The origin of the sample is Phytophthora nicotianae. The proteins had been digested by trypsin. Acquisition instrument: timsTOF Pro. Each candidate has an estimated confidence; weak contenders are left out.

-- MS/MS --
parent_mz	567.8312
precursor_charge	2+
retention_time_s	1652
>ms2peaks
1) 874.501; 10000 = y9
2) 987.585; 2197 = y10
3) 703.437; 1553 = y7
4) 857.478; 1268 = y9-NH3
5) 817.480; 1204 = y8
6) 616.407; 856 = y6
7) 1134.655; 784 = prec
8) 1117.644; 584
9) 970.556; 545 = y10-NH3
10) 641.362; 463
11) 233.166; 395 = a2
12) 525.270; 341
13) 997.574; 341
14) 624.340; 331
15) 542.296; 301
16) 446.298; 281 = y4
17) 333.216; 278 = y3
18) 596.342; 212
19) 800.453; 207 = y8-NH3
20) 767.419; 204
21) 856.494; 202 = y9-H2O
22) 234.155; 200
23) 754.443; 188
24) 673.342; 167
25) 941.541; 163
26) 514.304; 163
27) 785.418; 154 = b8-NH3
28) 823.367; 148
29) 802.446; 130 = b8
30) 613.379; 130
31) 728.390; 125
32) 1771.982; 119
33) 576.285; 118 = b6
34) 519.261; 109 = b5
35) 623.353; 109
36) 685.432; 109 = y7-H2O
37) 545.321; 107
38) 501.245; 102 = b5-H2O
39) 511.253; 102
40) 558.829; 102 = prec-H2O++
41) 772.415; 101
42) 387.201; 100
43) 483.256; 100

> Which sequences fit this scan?
FLGNSGLLVSK, 0.98

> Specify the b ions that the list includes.
b5, b6 and b8.